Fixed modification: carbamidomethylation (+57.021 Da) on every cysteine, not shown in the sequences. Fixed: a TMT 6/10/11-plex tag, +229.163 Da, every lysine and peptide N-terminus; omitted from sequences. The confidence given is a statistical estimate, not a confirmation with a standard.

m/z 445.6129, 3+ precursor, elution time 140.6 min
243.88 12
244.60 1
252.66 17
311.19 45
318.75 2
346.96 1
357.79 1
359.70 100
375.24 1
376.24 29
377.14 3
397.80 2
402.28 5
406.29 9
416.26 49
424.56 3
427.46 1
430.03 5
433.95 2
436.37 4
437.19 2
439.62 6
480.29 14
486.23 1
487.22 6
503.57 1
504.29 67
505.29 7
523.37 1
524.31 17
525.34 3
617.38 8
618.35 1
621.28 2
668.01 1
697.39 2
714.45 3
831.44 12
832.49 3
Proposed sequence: FFPPLQK
Probability: 99%
Monoisotopic mass: 1333.8164 Da; Neutral mass: 1333.817 Da; Order not shown by the fragments: F1-F2
Explained peaks: b4++ 359.70 | y2 504.29 | b5++ 416.26 | b3++ 311.19 | y1 376.24 | b2 524.31 | y2++ 252.66 | b6++ or y6++ 480.29 | b5 831.44 | y5++ 406.29 | y3 617.38 | y2 isotope 505.29 | p-H2O+++ 439.62 | y2-NH3 487.22 | b2 isotope 525.34 | b5 isotope 832.49 | y4 714.45 | b3 621.28 | y4-NH3 697.39 | y3 isotope 618.35

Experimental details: The sample analysed here came from Homo sapiens. Sample conditions: run type: fraction series; strain: Jurkat; material: cells; health: T-cell acute lymphoblastic leukemia cell line; time: 4 hours; tmt channels: vehicle (DMSO) x3, ALV1 1 µM, ALV2 1 µM; fraction: 6. The proteins had been digested by trypsin. The fragmentation method was CID, and the measurements were made on Orbitrap Fusion Lumos. MS2 resolution: low (0.5 m/z tolerance).